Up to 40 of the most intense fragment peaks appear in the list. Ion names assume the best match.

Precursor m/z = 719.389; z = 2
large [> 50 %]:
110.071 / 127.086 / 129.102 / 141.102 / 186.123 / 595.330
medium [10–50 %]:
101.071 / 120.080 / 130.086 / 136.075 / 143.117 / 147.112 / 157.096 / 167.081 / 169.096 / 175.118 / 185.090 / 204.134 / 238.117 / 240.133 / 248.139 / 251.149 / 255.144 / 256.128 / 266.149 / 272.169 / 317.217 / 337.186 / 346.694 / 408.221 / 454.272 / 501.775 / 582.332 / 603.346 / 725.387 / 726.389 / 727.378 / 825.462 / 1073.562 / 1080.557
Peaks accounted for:
m/z 147.112: y1
m/z 204.134: y2
m/z 317.217: y3
m/z 454.272: y4
m/z 725.387: y7
m/z 186.123: b1
m/z 129.102: y1-18
m/z 130.086: y1-17
m/z 110.071: immonium H
Putative peptide: [Carbamidomethyl]-KLDEAVAEAHLGK
Assignment confidence: less likely, 30%
Could also be: K[Carbamidomethyl]LDEAVAEAHLGK, less likely, 25%; KLDE[Carbamidomethyl]AVAEAHLGK, less likely, 10%
Neutral mass: 1436.763 Da

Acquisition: Protease used: trypsin. Fragmentation: HCD.